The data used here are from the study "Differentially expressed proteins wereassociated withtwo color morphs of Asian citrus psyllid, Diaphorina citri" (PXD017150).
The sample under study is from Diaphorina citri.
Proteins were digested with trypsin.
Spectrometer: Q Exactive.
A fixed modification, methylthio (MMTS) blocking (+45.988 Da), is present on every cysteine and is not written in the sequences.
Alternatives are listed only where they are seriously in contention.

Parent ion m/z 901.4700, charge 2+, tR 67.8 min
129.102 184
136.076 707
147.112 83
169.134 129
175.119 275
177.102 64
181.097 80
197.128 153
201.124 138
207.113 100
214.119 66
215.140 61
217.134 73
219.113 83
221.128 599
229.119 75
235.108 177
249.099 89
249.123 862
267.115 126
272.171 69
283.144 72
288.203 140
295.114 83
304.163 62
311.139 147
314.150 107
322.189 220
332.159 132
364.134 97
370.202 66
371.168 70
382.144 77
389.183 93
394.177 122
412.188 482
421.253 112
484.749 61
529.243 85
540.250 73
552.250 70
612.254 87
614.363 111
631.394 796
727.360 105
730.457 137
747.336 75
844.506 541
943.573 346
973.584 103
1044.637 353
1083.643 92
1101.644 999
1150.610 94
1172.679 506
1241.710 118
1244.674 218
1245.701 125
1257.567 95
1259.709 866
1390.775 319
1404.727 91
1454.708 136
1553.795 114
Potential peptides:
* TFYMSAGTVNVPIVFR [99%]
Mods: none
Error: +1.2 ppm
Backbone bonds with an ion: 12 of 15
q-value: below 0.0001
Protein: Pyruvate dehydrogenase E1 component subunit beta (LOC103507242, A0A3Q0INT3)
Protein positions: 123-138
Taxon: Diaphorina citri
Neutral mass: 1800.925 Da
Order not shown by the fragments: T1-F2, G7-T8, P12-I13
Ions assigned:
136.076  imm(Y)
169.134  VP-CO internal
175.119  y1+
197.128  VP internal
201.124  TV internal
214.119  VN internal
221.128  a2+
249.123  b2+
283.144  FY-CO internal
311.139  FY internal
322.189  y2+
364.134  YMS-H2O internal
382.144  YMS internal
394.177  b3-H2O+
412.188  b3+
421.253  y3+
612.254  b5-H2O+
614.363  y5-NH3+
631.394  y5+
730.457  y6+
844.506  y7+
943.573  y8+
1083.643  y10-H2O+
1101.644  y10+
1172.679  y11+
1241.710  y12-H2O+
1259.709  y12+
1553.795  y14+